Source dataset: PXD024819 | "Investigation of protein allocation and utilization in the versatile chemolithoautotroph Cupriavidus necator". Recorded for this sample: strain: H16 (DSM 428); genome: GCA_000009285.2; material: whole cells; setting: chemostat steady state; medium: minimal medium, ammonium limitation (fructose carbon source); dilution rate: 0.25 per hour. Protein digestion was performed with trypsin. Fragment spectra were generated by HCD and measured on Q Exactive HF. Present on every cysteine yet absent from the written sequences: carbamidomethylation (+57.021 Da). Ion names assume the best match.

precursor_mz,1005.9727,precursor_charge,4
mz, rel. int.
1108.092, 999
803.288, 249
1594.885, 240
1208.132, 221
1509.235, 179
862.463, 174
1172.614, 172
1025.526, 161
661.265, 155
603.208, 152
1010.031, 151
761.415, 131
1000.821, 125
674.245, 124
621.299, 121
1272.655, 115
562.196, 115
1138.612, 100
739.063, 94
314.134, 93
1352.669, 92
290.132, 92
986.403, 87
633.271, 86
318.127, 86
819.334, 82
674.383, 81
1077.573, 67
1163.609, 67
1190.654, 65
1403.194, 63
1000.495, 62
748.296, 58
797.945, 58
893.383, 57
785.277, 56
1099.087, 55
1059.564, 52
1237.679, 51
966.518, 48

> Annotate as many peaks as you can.
m/z 290.13: a2
m/z 314.13: internal-PDT
m/z 318.13: b2
m/z 562.20: b4
m/z 603.21: internal-PDTCE
m/z 621.30: internal-PVSAEH
m/z 633.27: a5
m/z 661.27: b5
m/z 674.25: internal-PDTCEA
m/z 674.38: y7
m/z 739.06: y21+++
m/z 748.30: b6
m/z 761.42: y8
m/z 797.95: y15++
m/z 819.33: b7
m/z 862.46: y9
m/z 966.52: y18++
m/z 986.40: b9-H2O
m/z 1010.03: y19++
m/z 1025.53: y10
m/z 1059.56: y20++
m/z 1099.09: y21-H2O++
m/z 1108.09: y21++
m/z 1138.61: y11
m/z 1163.61: y22-H2O++
m/z 1172.61: y22++
m/z 1208.13: y23++
m/z 1237.68: y12
m/z 1272.66: y24++
m/z 1352.67: y25++
m/z 1403.19: y26++
m/z 1509.24: y28++
m/z 1594.89: y15

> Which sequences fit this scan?
- WMEDVSAGQPDTCEAEPVSAEHPLFVLYTSGSTGKPK: 99%

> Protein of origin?
Acetyl-coenzyme A synthetase (acsA, P31638), residues 242 to 278.